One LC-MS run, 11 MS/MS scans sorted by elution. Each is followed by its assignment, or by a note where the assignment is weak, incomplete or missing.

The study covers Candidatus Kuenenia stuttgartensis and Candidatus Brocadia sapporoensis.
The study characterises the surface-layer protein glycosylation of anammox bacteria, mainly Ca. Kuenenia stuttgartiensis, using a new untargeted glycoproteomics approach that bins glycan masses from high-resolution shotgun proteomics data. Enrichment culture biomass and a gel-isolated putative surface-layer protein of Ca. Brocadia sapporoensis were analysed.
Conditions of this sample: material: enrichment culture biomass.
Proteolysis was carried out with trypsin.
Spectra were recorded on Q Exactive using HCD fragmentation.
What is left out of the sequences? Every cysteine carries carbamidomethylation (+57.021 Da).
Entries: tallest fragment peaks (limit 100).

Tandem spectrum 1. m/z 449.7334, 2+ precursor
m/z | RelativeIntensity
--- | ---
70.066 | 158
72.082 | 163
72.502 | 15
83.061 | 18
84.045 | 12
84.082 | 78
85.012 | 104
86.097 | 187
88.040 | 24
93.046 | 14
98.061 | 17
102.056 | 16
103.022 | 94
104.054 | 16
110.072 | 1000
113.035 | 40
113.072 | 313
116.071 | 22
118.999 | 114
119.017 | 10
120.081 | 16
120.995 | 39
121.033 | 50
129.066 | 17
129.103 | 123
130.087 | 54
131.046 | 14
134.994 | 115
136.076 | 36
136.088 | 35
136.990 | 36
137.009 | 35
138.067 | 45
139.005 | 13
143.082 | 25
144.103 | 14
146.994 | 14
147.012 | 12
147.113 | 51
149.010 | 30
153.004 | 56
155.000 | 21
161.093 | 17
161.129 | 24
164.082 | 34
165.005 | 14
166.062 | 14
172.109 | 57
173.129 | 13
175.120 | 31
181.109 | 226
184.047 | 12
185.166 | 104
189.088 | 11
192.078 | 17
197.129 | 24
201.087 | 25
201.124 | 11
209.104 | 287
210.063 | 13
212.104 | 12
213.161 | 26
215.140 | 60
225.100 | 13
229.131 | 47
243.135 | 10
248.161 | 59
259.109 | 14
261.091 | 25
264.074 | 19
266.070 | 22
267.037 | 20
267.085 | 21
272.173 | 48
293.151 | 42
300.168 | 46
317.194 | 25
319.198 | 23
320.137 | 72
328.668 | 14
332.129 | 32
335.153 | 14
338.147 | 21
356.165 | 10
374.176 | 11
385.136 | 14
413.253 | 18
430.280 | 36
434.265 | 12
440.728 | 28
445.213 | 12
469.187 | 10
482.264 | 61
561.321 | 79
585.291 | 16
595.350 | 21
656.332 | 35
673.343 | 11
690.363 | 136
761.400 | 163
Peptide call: HAEMLAGR[Methyl]
Confidence: high, 85%
Other contenders: none of these (very low, 15%)
Cleavages seen: 5 of 7; Species: Kuenenia stuttgartiensis
Interpreted peaks:
ion	m/z
y3	317.19
y4	430.28
y5	561.32
y6	690.36
y7	761.40
b2	209.10
b3	338.15
b4	469.19
y1-17	172.11
y2-17	229.13
y3-17	300.17
y4-17	413.25
b3-18	320.14
a2	181.11
parent-18^2+	440.73
int. AG	129.07
int. AE	201.09
int. EM	261.09
int. AEM	332.13
int. EML-18	356.17
int. EML	374.18
int. AEML	445.21
immonium E-18	84.05
immonium L/I	86.10
immonium E	102.06
immonium M	104.05
immonium H	110.07

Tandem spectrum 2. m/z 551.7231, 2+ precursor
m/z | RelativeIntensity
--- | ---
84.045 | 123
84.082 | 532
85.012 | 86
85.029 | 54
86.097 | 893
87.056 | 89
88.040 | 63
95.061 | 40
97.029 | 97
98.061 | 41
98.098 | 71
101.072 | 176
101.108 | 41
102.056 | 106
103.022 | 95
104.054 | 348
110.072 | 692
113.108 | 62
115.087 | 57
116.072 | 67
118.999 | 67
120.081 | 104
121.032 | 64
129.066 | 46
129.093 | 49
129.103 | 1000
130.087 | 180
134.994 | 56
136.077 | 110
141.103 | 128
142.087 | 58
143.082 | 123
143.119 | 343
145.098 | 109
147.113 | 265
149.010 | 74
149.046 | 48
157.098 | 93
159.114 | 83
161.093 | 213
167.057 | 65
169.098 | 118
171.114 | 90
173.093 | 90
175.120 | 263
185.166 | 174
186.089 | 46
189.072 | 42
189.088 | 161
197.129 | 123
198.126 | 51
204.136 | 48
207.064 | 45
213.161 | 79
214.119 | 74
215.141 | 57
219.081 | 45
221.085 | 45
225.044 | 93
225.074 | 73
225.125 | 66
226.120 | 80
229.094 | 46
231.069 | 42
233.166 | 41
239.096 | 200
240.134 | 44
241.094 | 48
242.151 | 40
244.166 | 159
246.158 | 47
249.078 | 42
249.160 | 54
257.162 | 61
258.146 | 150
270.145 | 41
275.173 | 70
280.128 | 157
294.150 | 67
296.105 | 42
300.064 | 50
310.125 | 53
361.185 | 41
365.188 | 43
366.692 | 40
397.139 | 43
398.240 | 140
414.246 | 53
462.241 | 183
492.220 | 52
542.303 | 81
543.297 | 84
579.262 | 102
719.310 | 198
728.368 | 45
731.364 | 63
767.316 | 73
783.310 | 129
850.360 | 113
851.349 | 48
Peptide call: TSMGM[Oxidation]SMADR
Confidence: moderate, 70%
Other contenders: TSM[Oxidation]GMSMADR (very low, 10%); none of these (very low, 20%)
These differ only in where the modification sits.
Interpreted peaks, taking the likeliest candidate:
ion	m/z
y1	175.12
y3	361.19
y4	492.22
y5	579.26
y7	783.31
b2	189.09
y8-64	850.36
a2	161.09
immonium D	88.04
immonium M	104.05

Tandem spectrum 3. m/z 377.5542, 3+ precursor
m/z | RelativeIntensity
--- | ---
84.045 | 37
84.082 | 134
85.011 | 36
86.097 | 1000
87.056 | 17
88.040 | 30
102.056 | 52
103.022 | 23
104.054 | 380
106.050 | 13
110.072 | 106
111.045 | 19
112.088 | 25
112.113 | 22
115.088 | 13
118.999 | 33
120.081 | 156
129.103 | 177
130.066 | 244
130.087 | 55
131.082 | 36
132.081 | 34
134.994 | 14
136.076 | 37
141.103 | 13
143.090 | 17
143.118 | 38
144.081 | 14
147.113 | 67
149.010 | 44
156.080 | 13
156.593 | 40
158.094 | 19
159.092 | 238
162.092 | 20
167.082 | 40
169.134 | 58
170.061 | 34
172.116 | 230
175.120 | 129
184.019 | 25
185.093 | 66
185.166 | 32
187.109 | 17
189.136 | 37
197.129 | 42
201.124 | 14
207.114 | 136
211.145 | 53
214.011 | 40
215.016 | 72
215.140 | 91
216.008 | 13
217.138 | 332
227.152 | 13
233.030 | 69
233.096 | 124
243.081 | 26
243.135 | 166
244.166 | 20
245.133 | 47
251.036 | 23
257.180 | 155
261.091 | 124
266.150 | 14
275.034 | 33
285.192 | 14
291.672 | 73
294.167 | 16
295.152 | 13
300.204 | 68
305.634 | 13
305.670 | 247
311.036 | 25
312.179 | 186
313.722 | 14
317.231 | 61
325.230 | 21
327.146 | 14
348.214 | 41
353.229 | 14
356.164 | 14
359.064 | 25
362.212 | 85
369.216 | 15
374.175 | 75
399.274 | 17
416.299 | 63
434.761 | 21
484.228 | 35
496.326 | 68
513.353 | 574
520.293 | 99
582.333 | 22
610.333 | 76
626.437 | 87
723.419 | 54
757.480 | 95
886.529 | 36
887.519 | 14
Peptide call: MIEMIPVK[Methyl]R
Confidence: high, 90%
Cleavages seen: 7 of 8; Species: Kuenenia stuttgartiensis
Interpreted peaks:
ion	m/z
y1	175.12
y2	317.23
y3	416.30
y4	513.35
y4^2+	257.18
y5	626.44
y5^2+	313.72
y6	757.48
y7	886.53
b2	245.13
b3	374.18
y1-17	158.09
y2-17	300.20
y3-17	399.27
y4-17	496.33
y7-18^2+	434.76
b3-18	356.16
a2	217.14
int. PV-28	169.13
int. PV	197.13
int. IP	211.15
int. IE-28	215.14
int. EM-28	233.10
int. EM-18	243.08
int. IE	243.14
int. EM	261.09
immonium E-18	84.05
immonium L/I	86.10
immonium E	102.06
immonium M	104.05
immonium R-17	112.09

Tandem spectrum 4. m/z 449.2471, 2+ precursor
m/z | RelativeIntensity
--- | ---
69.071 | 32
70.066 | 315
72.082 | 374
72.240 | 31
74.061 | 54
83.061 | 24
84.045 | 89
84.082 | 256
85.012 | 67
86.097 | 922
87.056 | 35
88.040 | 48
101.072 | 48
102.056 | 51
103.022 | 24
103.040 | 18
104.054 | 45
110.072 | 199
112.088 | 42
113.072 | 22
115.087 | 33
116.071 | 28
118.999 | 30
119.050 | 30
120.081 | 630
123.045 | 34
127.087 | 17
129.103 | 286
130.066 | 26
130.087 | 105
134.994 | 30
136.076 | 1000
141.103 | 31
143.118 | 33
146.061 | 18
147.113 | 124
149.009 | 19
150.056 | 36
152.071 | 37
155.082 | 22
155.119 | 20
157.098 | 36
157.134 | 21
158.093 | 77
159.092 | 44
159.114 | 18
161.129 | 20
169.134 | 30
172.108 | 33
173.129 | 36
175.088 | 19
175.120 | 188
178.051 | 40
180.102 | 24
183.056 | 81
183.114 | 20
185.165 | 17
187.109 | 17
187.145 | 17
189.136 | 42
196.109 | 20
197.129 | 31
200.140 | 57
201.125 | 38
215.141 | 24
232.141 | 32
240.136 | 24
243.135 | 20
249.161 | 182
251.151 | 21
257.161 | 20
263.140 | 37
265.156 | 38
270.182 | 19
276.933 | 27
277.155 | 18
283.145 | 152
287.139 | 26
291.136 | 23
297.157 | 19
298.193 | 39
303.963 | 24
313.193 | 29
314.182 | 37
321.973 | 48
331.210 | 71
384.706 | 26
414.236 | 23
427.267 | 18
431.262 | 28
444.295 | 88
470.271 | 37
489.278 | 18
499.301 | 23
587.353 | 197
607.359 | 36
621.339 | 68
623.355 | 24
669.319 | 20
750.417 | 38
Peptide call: FYGVLE[Methyl]R
Confidence: very low, 30%
Other contenders: none of these (moderate, 70%)
Interpreted peaks:
ion	m/z
y1	175.12
y3	431.26
y5	587.35
y6	750.42
y1-17	158.09
y3-17	414.24
a2	283.15
int. GV-28	129.10
int. GV	157.10
int. GVL	270.18
immonium V	72.08
immonium L/I	86.10
immonium R-17	112.09
immonium F	120.08
immonium Y	136.08

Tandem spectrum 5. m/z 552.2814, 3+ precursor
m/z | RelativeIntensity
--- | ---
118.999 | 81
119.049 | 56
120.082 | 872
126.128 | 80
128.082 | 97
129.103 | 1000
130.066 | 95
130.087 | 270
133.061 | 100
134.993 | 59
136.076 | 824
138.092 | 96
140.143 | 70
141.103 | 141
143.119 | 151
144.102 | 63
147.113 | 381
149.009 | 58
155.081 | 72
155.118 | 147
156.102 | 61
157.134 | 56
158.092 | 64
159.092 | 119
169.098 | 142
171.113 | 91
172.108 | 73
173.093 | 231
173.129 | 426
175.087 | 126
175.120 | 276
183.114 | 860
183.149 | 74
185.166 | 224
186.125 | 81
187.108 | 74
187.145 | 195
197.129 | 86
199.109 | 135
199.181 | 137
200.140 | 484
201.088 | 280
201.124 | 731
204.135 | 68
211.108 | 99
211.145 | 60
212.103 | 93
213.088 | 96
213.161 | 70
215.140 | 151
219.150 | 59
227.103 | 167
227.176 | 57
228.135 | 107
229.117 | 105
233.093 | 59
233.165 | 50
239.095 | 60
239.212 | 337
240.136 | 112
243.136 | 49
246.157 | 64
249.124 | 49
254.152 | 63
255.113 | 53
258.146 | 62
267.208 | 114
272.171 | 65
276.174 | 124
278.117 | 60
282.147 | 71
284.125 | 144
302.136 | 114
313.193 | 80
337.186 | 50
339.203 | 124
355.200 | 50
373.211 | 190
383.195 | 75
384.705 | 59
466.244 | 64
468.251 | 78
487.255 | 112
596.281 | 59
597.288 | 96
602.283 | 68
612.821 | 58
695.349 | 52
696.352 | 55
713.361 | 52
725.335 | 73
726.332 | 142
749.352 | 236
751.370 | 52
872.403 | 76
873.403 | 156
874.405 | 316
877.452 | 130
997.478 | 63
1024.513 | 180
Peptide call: EVAETVFKFDNPEK picked at isotope +2
Confidence: very high, 99%
Cleavages seen: 9 of 13; Species: Kuenenia stuttgartiensis
Interpreted peaks:
ion	m/z
y1	147.11
y3	373.21
y3^2+	187.11
y4	487.26
y5	602.28
y6	749.35
y7	877.45
y8	1024.51
y10^2+	612.82
b2	229.12
y1-18	129.10
y1-17	130.09
y2-18	258.15
y3-18	355.20
b2-18	211.11
b3-18	282.15
a2	201.12
int. AET-18	284.13
int. AET	302.14
immonium F	120.08

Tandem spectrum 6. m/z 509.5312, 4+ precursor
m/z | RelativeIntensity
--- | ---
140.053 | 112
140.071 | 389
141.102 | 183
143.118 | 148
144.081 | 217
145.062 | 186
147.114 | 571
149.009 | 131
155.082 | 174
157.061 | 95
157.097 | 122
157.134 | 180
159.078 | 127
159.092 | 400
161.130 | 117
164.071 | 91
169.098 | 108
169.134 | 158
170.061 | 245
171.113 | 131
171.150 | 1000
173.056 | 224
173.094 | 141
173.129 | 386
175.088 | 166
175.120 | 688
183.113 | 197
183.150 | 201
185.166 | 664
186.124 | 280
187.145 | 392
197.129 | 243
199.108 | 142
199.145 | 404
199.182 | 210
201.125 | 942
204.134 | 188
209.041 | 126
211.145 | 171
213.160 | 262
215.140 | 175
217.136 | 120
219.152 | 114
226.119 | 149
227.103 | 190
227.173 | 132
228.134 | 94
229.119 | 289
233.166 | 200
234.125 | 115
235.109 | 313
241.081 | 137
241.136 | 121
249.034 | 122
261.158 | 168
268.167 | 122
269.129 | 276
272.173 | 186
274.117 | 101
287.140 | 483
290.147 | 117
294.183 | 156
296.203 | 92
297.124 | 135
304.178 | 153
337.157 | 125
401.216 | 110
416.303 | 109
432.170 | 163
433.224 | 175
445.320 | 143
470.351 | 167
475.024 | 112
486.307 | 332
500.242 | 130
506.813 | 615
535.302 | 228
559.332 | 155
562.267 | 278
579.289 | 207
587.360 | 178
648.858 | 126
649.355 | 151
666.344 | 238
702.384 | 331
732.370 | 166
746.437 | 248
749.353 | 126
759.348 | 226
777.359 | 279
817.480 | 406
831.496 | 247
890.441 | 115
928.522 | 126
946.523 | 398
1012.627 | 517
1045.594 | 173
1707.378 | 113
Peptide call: RFEEQSLVVEAATELGKK picked at isotope +1
Confidence: very high, 99%
Cleavages seen: 11 of 17; Species: Kuenenia stuttgartiensis
Interpreted peaks:
ion	m/z
y1	147.11
y4	445.32
y7	746.44
y8	817.48
y9	946.52
y10	1045.59
b2	304.18
b3	433.22
b4	562.27
b6	777.36
b7	890.44
y9-18	928.52
b2-17^2+	144.08
b5-17^2+	337.16
b6-18	759.35

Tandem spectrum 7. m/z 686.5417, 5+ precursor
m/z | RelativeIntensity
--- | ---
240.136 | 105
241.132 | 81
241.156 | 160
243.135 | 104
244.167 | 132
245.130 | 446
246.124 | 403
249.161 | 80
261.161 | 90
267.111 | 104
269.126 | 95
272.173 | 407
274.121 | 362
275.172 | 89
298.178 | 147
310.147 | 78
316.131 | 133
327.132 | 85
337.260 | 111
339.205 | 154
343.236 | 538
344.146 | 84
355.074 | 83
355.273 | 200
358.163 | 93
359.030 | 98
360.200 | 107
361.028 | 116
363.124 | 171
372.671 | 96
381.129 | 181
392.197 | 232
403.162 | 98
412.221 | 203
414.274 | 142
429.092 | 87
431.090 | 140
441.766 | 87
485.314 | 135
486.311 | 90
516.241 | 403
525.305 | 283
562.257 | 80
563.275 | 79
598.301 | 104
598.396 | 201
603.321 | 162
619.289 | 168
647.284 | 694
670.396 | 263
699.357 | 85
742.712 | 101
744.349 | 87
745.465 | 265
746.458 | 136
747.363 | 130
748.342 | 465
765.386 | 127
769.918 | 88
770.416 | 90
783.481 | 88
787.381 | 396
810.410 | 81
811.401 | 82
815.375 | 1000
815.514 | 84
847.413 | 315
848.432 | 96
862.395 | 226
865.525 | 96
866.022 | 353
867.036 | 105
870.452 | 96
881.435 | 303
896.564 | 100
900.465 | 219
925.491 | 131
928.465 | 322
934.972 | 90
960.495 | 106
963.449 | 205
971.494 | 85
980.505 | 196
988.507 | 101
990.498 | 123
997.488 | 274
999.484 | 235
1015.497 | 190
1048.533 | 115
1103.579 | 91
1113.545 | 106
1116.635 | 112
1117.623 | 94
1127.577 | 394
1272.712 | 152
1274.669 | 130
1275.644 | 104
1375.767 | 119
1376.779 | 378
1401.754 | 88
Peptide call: TREEMPALSWEVEEAEHEGVSFHFLAAPVK picked at isotope +3
Confidence: very high, 99%
Cleavages seen: 17 of 29; Species: Kuenenia stuttgartiensis
Interpreted peaks:
ion	m/z
y3	343.24
y4	414.27
y5	485.31
y6	598.40
y7	745.47
y8^2+	441.77
y10	1116.64
y12	1272.71
y13	1401.75
y14^2+	769.92
y19^2+	1048.53
y19^3+	699.36
b4	516.24
b5	647.28
b6	744.35
b6^2+	372.67
b7	815.38
b8	928.47
b9	1015.50
y18-17^2+	990.50
b2-17	241.13
b9-18	997.49
a5	619.29
a7	787.38
a8	900.47
int. AAP	240.14
int. AAPV	339.21
int. EVE	358.16
int. SWE	403.16
y14^2+ isotope	770.42

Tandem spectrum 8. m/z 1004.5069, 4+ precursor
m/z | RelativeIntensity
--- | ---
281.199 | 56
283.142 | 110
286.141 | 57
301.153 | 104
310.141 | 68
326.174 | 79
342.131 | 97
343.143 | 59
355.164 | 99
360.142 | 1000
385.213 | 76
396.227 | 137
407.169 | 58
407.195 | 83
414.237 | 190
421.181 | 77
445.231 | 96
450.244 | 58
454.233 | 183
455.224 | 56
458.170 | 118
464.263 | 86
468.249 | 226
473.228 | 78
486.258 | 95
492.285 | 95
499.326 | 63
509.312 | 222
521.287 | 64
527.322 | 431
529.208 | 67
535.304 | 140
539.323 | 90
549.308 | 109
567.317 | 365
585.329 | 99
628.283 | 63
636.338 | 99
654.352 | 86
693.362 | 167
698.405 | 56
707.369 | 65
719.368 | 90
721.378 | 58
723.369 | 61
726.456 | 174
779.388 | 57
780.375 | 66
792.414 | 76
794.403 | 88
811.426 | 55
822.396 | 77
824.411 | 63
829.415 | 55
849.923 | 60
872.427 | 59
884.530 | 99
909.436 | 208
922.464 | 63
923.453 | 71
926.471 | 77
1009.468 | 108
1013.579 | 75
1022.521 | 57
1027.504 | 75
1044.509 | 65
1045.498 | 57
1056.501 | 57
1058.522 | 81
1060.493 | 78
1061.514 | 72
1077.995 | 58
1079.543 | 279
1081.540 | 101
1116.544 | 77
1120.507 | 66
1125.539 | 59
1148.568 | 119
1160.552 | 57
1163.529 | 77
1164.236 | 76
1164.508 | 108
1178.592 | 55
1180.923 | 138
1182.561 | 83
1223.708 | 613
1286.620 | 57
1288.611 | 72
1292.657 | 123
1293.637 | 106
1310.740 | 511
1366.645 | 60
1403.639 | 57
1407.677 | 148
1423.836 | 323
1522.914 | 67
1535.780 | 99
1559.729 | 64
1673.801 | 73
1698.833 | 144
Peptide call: TEEIPPPDLYKDTPAWYQAVYKDNVGLSEGSGPFTK picked at isotope +2
Confidence: high, 90%
Cleavages seen: 16 of 35; Species: Kuenenia stuttgartiensis
Interpreted peaks:
ion	m/z
y4	492.29
y5	549.31
y6	636.34
y7	693.36
y8	822.40
y9	909.44
y9^2+	455.22
y10	1022.52
y11	1079.54
y13	1292.66
y14	1407.68
y15	1535.78
y16	1698.83
y16^2+	849.92
y24^3+	872.43
y31^3+	1148.57
y32^3+	1180.92
b3	360.14
b4	473.23
y18-17^2+	926.47
b3-18	342.13
a4	445.23
int. PPD	310.14
int. PDL	326.17
int. YKD	407.20

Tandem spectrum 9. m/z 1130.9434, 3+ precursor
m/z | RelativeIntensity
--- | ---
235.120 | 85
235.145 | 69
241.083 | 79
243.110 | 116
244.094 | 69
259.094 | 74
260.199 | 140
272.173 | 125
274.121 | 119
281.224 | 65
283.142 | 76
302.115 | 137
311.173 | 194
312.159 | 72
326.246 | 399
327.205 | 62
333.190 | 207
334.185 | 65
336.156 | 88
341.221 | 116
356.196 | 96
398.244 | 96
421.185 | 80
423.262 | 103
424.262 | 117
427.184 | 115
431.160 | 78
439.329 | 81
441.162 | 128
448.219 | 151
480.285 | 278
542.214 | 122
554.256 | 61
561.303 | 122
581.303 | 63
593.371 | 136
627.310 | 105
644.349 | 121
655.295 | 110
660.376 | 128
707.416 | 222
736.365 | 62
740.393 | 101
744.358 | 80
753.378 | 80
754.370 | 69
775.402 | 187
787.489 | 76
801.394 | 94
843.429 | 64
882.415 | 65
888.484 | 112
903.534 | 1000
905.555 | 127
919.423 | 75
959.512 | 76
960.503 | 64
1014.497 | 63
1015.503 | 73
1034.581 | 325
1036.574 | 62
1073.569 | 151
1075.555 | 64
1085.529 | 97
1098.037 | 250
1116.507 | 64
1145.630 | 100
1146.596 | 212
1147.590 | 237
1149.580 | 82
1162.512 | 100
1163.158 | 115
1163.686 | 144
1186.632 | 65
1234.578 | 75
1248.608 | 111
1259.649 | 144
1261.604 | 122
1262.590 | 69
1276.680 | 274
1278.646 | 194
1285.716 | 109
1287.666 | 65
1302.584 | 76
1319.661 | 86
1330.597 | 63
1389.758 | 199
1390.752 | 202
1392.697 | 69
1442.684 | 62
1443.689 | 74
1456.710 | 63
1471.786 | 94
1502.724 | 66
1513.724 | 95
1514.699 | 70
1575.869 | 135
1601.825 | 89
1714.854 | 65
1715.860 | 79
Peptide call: LVLINPHPMGNVGEENVSVLNQMPVNLGYLK picked at isotope +2
Confidence: high, 95%
Cleavages seen: 17 of 30
Interpreted peaks:
ion	m/z
y2	260.20
y3	423.26
y4	480.29
y5	593.37
y6	707.42
y8	903.53
y9	1034.58
y11	1276.68
y12	1389.76
y14	1575.87
y17^2+	959.51
b3	326.25
b4	439.33
b7	787.49
b11	1186.63
b12	1285.72
b14	1471.79
b16	1714.85
y11-17	1259.65
int. PVN	311.17
int. VLN	327.21
int. LIN	341.22
int. LNQ	356.20
int. NLGY	448.22
y12 isotope	1390.75
b16 isotope	1715.86

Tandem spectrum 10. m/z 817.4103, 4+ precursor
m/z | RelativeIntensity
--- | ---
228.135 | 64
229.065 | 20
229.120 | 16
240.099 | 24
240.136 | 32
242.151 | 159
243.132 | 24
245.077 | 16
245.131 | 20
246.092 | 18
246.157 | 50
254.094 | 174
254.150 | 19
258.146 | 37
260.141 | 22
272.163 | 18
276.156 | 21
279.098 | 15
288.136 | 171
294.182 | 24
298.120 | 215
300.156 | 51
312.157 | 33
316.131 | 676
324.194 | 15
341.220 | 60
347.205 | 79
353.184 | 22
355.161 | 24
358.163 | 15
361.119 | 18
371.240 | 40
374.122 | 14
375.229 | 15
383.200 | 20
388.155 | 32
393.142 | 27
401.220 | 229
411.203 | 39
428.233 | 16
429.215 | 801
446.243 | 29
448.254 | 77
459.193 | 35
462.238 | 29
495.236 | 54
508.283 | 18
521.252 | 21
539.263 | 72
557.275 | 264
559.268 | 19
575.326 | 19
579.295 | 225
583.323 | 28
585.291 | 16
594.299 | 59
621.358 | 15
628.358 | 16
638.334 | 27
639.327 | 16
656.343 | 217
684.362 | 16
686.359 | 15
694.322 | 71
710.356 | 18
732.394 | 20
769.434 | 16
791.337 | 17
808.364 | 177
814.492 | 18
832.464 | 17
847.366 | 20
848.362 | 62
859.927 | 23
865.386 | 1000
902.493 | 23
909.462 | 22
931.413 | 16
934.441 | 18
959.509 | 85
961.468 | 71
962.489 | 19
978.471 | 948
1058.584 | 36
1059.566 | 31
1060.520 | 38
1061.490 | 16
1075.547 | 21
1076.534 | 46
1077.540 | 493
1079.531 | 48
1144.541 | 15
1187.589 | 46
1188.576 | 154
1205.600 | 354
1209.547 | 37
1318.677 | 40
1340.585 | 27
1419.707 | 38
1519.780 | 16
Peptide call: MNDEEIEKGVTSIVAEVTELDEKEIWEK picked at isotope +3
Confidence: high, 90%
Cleavages seen: 11 of 27; Species: Kuenenia stuttgartiensis
Interpreted peaks:
ion	m/z
y2	276.16
y3	462.24
y4	575.33
y6	832.46
y8	1076.53
y10	1318.68
y11	1419.71
y11^2+	710.36
y14^2+	859.93
y15^2+	909.46
b2	246.09
b3	361.12
y2-18	258.15
y5-18	686.36
b2-17	229.07
y8 isotope	1077.54

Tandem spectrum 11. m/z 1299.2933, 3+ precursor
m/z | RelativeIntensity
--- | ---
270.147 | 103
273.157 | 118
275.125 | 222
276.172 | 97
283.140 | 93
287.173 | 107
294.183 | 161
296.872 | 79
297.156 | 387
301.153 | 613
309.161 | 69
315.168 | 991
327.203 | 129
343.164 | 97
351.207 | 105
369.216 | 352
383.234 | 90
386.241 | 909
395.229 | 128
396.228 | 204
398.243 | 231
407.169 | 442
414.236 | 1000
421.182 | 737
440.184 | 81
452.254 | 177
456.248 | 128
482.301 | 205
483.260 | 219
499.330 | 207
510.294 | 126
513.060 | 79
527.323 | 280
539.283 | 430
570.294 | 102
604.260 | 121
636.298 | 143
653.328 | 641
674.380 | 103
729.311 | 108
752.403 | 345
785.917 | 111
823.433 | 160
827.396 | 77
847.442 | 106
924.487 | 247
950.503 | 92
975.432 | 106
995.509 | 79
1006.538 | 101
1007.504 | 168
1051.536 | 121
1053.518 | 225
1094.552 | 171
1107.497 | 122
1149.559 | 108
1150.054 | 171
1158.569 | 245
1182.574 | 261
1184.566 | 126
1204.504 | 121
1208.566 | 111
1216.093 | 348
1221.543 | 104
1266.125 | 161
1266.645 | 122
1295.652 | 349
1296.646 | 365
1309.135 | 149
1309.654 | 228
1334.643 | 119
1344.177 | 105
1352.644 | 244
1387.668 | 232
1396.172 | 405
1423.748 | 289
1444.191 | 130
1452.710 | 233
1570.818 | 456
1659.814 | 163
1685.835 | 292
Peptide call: VGSISSLFTQGTLEATNN[Deamidated]EFDFAIQGNGFFVLNGGDK
Confidence: very low, 25%
Other contenders: VGSISSLFTQGTLEATN[Deamidated]NEFDFAIQGNGFFVLNGGDK (very low, 20%); MKMTGSVM[Oxidation]YGISFLCILAIANLSDVCAEETRENR (very low, 5%); VGSISSLFTQGTLEATNNEFDFAIQGNGFFVLNGGDK picked at isotope +1 (very low, 5%); none of these (low, 45%)
Interpreted peaks, taking the likeliest candidate:
ion	m/z
y10	1053.52
y13	1352.64
y3-18	301.15
y11-18	1149.56
y13-18	1334.64